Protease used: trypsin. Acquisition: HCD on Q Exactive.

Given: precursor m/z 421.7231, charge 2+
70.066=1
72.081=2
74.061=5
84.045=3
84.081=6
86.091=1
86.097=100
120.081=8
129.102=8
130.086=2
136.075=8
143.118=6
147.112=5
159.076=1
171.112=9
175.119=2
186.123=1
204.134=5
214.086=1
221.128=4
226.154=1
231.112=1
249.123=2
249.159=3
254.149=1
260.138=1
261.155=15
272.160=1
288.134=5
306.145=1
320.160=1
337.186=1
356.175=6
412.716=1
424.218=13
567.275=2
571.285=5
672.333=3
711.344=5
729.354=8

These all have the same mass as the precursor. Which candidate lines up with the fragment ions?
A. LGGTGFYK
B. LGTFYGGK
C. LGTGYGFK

Candidate B, LGTFYGGK. The counts of b and y ions that match are 4 for A, 9 for B and 6 for C.

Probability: 0.99
Marked peaks: 74.061 = immonium T; 84.081 = immonium K-NH3; 86.097 = immonium L/I; 120.081 = immonium F; 129.102 = y1-H2O; 130.086 = y1-NH3; 136.075 = immonium Y; 143.118 = a2; 147.112 = y1; 159.076 = internal GT; 171.112 = b2; 186.123 = y2-H2O; 204.134 = y2; 221.128 = internal TF-CO; 231.112 = internal TF-H2O; 249.123 = internal TF; 254.149 = b3-H2O; 261.155 = y3; 272.160 = b3; 288.134 = internal GTF-H2O; 306.145 = internal GTF; 356.175 = y7-H2O++; 412.716 = p-H2O++; 424.218 = y4; 571.285 = y5; 672.333 = y6; 711.344 = y7-H2O; 729.354 = y7